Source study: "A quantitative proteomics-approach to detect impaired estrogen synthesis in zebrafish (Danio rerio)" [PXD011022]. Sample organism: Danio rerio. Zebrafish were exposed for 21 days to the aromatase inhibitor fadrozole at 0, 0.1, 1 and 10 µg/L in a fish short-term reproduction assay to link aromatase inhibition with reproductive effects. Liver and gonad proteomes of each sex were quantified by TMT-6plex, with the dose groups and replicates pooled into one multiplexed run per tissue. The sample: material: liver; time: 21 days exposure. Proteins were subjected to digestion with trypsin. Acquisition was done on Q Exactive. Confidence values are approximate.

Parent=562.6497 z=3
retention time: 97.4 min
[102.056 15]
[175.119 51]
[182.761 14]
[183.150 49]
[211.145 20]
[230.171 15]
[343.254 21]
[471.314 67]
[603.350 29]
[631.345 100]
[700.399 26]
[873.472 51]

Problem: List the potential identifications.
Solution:
1. [+229.1629]-LQC[+57.0215]LEIPILSDR, 99%

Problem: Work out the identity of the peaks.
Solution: 102.06 = immonium E; 175.12 = y1; 183.15 = int(IP-CO); 211.15 = int(IP); 230.17 = intact tag; 343.25 = b1; 471.31 = b2; 603.35 = y5; 631.35 = b3; 700.40 = y6; 873.47 = b5

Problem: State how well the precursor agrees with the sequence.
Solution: Expected m/z 562.6534; deviation -6.6 ppm.